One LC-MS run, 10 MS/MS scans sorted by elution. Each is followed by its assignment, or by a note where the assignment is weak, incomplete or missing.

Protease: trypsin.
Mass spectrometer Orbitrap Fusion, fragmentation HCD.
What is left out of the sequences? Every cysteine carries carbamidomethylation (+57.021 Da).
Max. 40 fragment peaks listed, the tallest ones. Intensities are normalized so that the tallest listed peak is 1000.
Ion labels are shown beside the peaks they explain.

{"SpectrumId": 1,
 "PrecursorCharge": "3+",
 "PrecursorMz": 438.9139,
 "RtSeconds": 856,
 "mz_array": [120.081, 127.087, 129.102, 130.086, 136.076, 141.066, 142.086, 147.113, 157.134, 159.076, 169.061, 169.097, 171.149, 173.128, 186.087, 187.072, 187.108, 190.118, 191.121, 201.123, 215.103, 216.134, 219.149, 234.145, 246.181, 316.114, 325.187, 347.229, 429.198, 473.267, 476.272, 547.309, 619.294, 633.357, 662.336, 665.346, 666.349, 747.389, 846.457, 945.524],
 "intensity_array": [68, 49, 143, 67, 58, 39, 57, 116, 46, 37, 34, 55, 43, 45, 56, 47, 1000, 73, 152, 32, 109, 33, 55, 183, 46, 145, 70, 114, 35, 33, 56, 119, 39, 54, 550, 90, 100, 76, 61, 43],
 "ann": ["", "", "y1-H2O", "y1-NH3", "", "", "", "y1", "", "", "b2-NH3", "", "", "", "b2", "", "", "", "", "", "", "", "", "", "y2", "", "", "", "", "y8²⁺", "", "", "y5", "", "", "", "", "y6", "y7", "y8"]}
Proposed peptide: ANAIVVKDEEVK
Posterior probability: 90%
Formula: C57H99N15O20; Matched intensity: 17%; Precursor neutral mass: 1313.720 Da

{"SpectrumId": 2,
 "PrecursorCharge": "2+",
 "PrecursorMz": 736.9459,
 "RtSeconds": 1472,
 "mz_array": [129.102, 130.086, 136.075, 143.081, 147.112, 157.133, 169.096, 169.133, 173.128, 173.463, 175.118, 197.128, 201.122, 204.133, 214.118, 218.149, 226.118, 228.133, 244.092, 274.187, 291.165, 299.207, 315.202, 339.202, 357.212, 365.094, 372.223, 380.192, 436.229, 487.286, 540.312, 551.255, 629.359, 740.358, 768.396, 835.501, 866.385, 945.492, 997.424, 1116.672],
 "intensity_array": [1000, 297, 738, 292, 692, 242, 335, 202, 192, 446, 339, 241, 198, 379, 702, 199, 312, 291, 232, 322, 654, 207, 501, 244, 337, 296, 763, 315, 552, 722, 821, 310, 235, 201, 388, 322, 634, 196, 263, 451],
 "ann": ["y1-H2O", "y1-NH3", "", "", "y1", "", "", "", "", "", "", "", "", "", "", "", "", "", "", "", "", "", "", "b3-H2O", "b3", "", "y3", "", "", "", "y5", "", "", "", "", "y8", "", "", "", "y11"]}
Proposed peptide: KVEPIAPVVPAPQK
Posterior probability: 90%
Formula: C69H117N17O18; Matched intensity: 31%; Precursor neutral mass: 1471.877 Da

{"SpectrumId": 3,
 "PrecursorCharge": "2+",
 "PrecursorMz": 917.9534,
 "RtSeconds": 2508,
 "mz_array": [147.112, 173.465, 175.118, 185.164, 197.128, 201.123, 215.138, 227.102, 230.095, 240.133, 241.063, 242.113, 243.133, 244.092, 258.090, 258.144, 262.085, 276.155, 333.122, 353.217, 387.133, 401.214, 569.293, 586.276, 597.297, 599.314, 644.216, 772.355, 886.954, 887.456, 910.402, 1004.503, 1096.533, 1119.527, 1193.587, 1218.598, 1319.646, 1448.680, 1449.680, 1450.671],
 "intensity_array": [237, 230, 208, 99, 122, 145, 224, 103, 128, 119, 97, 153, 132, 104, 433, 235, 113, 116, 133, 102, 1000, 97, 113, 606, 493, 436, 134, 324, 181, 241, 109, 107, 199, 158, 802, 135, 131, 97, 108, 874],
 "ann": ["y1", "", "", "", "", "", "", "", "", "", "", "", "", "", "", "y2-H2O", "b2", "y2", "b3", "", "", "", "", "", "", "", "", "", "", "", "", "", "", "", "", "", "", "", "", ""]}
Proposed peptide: TCAYTNHTILAEALEK
Posterior probability: 90%
Formula: C79H127N21O27S; Matched intensity: 9%; Precursor neutral mass: 1833.892 Da

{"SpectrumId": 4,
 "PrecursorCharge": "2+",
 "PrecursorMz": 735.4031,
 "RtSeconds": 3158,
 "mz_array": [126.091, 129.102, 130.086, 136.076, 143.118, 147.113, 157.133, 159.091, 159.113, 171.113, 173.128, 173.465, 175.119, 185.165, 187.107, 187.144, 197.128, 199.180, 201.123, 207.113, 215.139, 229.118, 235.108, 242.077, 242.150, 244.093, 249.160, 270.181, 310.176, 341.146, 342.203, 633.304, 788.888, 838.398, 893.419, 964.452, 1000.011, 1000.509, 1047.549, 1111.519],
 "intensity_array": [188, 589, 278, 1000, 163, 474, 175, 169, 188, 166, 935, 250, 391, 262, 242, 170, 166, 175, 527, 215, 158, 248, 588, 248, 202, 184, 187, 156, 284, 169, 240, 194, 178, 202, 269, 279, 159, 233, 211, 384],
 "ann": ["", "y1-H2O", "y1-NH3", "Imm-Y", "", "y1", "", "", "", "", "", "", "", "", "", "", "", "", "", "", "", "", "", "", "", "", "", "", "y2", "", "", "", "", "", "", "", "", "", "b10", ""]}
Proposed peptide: KGFLSDSIAQIYK
Posterior probability: 90%
Formula: C68H108N16O20; Matched intensity: 25%; Precursor neutral mass: 1468.792 Da

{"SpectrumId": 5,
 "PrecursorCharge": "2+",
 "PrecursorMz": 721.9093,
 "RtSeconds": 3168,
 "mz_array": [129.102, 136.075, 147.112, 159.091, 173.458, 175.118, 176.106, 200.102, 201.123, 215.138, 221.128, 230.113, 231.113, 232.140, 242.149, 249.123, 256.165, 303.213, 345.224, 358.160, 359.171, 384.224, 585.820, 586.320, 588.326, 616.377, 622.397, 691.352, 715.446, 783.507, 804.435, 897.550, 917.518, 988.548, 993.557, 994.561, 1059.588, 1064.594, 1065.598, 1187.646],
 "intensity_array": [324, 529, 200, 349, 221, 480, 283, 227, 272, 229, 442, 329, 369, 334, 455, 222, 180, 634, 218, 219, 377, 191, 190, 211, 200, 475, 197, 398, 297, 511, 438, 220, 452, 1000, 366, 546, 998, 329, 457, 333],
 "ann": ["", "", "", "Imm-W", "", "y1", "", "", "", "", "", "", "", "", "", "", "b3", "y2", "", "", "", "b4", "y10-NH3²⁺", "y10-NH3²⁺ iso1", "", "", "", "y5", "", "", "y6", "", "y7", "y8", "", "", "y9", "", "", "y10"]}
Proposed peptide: AALQAALLSWDKR
Posterior probability: 99%
Formula: C65H107N19O18; Matched intensity: 40%; Precursor neutral mass: 1441.804 Da

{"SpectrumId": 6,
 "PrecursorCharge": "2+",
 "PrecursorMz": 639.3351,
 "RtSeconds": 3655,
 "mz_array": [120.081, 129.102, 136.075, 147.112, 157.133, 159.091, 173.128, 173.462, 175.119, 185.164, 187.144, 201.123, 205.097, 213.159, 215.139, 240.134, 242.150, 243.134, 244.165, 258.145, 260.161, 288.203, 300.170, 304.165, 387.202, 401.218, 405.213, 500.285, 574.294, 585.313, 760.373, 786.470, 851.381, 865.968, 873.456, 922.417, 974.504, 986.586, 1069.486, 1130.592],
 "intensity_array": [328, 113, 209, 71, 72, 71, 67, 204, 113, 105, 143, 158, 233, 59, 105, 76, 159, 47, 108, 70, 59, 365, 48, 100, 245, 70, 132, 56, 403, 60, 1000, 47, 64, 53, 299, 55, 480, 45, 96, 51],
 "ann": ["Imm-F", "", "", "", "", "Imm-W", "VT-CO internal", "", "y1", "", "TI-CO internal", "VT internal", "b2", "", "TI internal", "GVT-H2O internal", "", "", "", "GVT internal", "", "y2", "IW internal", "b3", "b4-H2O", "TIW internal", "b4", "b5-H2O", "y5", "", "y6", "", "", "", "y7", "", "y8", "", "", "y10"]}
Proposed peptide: FGVTIWGNDLR
Posterior probability: 99%
Formula: C59H88N16O16; Matched intensity: 74%; Precursor neutral mass: 1276.656 Da

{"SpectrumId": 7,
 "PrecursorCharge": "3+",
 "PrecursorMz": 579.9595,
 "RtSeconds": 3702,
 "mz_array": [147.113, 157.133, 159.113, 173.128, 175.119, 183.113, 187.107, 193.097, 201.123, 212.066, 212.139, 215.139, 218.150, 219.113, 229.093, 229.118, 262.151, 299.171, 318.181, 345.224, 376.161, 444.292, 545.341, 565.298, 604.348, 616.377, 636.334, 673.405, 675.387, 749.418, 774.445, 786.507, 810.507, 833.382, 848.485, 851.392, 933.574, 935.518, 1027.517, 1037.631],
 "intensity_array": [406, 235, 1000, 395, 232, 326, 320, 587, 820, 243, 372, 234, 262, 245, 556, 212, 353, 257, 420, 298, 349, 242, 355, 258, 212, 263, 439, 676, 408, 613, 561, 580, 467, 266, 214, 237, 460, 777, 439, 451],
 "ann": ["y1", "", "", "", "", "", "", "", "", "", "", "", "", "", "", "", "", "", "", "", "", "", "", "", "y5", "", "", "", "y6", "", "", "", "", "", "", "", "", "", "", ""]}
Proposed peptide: LGNPGQYDAFAINMVK
Posterior probability: 60%
Competing matches: something unlisted, probability 40%
Precursor neutral mass: 1736.857 Da

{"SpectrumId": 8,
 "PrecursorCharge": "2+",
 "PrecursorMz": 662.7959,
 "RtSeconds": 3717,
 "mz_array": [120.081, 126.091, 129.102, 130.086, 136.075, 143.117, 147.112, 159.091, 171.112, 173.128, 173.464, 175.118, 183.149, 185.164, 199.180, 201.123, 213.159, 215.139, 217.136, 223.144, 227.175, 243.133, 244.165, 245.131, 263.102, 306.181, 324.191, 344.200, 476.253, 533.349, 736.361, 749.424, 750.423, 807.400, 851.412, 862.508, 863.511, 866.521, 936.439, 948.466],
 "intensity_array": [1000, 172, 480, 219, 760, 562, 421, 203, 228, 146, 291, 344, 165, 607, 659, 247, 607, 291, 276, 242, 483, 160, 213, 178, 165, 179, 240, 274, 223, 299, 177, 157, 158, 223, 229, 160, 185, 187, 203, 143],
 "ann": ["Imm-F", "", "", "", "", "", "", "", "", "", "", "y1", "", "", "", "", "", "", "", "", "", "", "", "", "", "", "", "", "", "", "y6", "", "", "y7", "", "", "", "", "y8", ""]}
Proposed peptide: ADMAEAVEDAFR
Posterior probability: 90%
Formula: C55H85N15O21S; Matched intensity: 16%; Precursor neutral mass: 1323.577 Da

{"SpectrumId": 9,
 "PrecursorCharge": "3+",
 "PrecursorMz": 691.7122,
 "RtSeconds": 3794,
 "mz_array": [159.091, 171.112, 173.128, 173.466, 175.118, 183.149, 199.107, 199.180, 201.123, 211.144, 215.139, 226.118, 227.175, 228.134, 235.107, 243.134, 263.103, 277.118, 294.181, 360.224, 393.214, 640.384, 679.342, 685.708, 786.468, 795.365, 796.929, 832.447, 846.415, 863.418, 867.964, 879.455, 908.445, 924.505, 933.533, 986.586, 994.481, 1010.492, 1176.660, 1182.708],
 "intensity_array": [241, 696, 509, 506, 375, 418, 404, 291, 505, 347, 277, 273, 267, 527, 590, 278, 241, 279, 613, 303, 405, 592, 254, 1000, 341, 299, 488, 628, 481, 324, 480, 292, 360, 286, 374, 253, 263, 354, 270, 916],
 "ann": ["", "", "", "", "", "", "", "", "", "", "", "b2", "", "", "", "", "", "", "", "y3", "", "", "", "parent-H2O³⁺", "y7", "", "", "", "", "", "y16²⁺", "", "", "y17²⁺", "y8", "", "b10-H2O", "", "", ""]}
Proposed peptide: QPLVATETDGKFDVLVNVK
Posterior probability: 85%
Competing matches: something unlisted, probability 15%
Formula: C93H153N23O30; Matched intensity: 20%; Precursor neutral mass: 2072.115 Da

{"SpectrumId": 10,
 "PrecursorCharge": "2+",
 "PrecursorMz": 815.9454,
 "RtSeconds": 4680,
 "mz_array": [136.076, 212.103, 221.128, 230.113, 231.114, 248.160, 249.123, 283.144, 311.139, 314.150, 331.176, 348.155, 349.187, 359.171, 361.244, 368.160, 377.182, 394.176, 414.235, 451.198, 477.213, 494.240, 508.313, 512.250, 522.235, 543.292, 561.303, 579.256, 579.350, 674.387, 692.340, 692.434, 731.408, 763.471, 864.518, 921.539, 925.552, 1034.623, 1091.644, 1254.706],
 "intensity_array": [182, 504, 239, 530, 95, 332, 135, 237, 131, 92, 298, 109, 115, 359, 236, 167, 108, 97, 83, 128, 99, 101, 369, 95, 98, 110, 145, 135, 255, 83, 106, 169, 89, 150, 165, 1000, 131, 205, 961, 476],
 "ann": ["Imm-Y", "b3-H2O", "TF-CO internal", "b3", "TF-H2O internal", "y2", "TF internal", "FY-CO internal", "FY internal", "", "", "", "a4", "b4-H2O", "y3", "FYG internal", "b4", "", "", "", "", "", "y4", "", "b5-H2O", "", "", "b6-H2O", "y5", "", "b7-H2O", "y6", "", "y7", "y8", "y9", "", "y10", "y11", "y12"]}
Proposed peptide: GATFYGIGTALAFITK
Posterior probability: 99%
Formula: C78H119N17O21; Matched intensity: 82%; Precursor neutral mass: 1629.876 Da